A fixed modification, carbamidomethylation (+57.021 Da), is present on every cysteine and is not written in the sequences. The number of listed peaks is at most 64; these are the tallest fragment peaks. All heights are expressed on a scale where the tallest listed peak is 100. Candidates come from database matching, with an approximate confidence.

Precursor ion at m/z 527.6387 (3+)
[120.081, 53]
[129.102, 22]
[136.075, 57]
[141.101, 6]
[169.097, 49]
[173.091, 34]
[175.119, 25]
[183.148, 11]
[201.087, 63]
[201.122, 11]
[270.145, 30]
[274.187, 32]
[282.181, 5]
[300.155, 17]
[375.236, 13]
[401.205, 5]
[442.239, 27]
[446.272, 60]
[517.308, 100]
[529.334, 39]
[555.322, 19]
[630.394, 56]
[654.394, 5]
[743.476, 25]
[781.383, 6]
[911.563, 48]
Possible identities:
1) AEVTPATPALLAALSR - high
Mods: none
Precursor error: +0.6 ppm
Intensity explained: 67%
Bond coverage: 10 of 15
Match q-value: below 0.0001
Taxon: Pseudomonas putida
Order taken from the database: A1-E2, P5-T7, P8-A9, L14-S15
Identified fragments: {"y1": 175.119, "y3": 375.236, "y4": 446.272, "y5": 517.308, "y6": 630.394, "y7": 743.476, "y9": 911.563, "b2": 201.087, "b3": 300.155, "b4": 401.205, "a2": 173.091, "int(PA-CO)": 141.101, "int(PA)": 169.097, "int(VT)": 201.122, "int(TPA)": 270.145, "int(PAL)": 282.181}

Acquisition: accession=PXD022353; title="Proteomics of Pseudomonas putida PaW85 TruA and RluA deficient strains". Source organism: Pseudomonas putida KT2440. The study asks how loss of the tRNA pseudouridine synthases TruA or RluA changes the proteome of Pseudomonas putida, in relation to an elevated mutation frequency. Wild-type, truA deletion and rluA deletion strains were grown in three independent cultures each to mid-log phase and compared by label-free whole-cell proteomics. Proteolysis: trypsin. Instrument of acquisition: LTQ Orbitrap XL.